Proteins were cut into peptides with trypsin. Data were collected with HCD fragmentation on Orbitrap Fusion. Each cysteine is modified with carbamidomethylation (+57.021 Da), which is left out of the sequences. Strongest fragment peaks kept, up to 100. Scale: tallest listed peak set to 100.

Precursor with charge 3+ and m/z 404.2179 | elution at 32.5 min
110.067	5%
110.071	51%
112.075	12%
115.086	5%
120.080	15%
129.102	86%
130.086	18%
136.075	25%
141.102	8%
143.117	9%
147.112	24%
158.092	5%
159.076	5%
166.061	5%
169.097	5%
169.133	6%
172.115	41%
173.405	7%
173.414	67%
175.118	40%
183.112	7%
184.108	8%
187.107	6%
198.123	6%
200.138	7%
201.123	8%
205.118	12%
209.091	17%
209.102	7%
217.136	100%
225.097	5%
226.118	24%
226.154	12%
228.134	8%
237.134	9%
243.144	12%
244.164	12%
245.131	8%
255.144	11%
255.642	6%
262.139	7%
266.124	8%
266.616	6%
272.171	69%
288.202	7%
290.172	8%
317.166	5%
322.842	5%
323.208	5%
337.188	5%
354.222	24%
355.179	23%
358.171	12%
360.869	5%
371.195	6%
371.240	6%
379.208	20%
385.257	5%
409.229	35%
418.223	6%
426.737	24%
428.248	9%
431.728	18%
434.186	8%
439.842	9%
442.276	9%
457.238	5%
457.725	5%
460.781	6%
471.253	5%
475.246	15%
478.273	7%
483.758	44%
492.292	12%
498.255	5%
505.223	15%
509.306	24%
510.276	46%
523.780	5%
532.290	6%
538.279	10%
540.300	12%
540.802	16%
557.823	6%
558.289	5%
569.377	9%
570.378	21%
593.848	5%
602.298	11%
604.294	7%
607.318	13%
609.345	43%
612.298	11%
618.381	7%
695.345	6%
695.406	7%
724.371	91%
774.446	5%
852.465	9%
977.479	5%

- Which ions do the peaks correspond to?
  {"immonium H": 110.071, "y1-NH3": 158.092, "y1": 175.118, "int. VT-H2O": 183.112, "int. IN-CO": 200.138, "int. VT": 201.123, "y3(2+)": 205.118, "a2": 217.136, "int. IN": 228.134, "int. NK": 243.144, "b2": 245.131, "y2-NH3": 255.144, "y4(2+)": 255.642, "y2": 272.171, "y8(3+)": 322.842, "int. NKD": 358.171, "y3": 409.229, "y7-NH3(2+)": 418.223, "y7(2+)": 426.737, "int. NKDV": 457.238, "int. INKD": 471.253, "y8-NH3(2+)": 475.246, "y8(2+)": 483.758, "y4": 510.276, "y9(2+)": 540.300, "y9(2+) 13C": 540.802, "b5": 602.298, "y5": 609.345, "y6": 724.371, "y7": 852.465}

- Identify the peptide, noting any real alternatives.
  #1 MINKDVTHPR | 99%